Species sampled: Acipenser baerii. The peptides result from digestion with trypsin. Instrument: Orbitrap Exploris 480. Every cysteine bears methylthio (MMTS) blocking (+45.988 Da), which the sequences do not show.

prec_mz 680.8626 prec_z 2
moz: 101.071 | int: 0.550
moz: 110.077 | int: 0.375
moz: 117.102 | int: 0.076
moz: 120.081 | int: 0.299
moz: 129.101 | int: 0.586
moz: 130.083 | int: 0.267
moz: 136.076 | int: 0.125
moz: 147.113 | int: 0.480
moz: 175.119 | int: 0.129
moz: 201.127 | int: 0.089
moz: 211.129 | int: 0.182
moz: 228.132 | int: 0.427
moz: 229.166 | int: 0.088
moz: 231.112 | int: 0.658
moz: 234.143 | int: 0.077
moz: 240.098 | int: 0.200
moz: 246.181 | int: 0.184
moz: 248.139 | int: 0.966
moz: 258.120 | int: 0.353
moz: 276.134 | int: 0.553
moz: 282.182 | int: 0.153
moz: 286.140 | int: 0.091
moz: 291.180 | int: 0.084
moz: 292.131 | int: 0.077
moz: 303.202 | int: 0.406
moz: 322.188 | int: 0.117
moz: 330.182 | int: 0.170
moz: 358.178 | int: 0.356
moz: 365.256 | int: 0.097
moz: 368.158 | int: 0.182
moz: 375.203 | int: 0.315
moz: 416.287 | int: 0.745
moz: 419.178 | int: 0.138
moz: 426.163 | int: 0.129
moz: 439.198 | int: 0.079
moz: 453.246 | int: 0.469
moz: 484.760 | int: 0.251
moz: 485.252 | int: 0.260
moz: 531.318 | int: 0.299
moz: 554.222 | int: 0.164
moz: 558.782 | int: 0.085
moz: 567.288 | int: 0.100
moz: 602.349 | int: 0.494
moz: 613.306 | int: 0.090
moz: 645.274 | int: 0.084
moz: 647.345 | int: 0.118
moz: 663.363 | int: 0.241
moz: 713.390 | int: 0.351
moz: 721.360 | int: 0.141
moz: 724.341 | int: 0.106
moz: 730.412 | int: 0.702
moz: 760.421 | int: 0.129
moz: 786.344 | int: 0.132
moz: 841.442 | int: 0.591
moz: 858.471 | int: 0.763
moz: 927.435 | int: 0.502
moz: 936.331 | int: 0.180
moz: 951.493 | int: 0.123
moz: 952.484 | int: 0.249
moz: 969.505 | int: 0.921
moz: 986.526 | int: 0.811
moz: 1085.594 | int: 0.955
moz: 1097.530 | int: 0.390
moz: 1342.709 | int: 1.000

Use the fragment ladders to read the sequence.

The precursor has m/z 680.8626 and charge 2+, which gives a neutral mass of 1359.711 Da.

The y series goes from the C-terminus, and its starting value is water plus a proton (19.018):
y1 147.113: +128.095 = K
y2 246.181: +99.068 = V
y3 303.202: +57.021 = G
y4 416.287: +113.085 = L/I
y5 531.318: +115.031 = D
y6 602.349: +71.031 = A
y7 730.412: +128.063 = Q
y8 858.471: +128.059 = Q
y9 986.526: +128.055 = Q
y10 1085.594: +99.068 = V
Whole peptide (MH+) minus the last y ion: 275.12 = a gap consistent with F + Q, or K + M(+15.99)

b ladder from the N-terminus, baseline proton = 1.007:
b2 276.134: +275.127 = a gap consistent with F + Q, or K + M(+15.99)
b3 375.203: +99.069 = V

From these steps alone: [gap 275.127]VQQQADLGVK. Mass does not tell L from I, so L stands for either.

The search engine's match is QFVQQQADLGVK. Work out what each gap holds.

275.127: QF, 275.127 by calculation
Whole peptide: calculated 1359.715 Da, measured 1359.711.

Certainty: near certain
Annotation: a1 = 101.071; immonium F = 120.081; y1-H2O = 129.101; y1 = 147.113; int(VQ) = 228.132; y2 = 246.181; a2 = 248.139; b2-H2O = 258.120; b2 = 276.134; int(DLG) = 286.140; y3 = 303.202; b3-NH3 = 358.178; b3 = 375.203; y4 = 416.287; y9-H2O²⁺ = 484.760; b4-H2O = 485.252; y5 = 531.318; y6 = 602.349; b5-H2O = 613.306; y7-NH3 = 713.390; y7 = 730.412; y8-NH3 = 841.442; y8 = 858.471; b8-H2O = 927.435; y9-NH3 = 969.505; y9 = 986.526; y10 = 1085.594; b10-H2O = 1097.530